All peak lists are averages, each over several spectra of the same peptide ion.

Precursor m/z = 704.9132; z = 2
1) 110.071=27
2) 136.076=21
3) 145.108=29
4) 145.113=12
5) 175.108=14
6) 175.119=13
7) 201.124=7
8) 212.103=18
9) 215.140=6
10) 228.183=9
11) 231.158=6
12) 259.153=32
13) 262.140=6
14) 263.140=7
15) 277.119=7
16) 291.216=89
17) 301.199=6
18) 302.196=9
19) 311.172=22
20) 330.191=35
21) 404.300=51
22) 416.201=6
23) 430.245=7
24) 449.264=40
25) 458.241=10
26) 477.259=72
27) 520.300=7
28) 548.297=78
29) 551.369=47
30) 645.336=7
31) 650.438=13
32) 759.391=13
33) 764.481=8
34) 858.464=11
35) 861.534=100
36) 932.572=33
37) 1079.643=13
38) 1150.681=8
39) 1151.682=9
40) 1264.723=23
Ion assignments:
ion	m/z
y1+ +K(+144.10)	291.216
y2+ +L	404.300
y3+ +F	551.369
y4+ +V	650.438
y5+ +N	764.481
y6+ +P	861.534
y7+ +A	932.572
y8+ +F	1079.643
y9+ +A	1150.681
b1+ +(+144.10)-N	259.153
b2+ +A	330.191
b3+ +F	477.259
b4+ +A	548.297
b6+ +PN	759.391
b7+ +V	858.464
a1+	231.158
a2+	302.196
a3+	449.264
a4+	520.300
internal PN	212.103
internal PNV	311.172
internal PNVF	458.241
whole tag	145.108
y9+ isotope	1151.682
Likeliest peptide: (+144.10)-NAFAPNVFLK(+144.10) (prob. 0.99)
PTMs: an iTRAQ 4-plex tag on the N-terminus and an iTRAQ 4-plex tag on K10
Elemental formula: C62[13C]6H105N15[15N]2O15
Calculated mass: 1407.8118 Da
Intensity explained: 81%
Residues the ladder does not order: none

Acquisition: In terms of species, the sample is from Plasmodium falciparum. Fragmentation mode: HCD.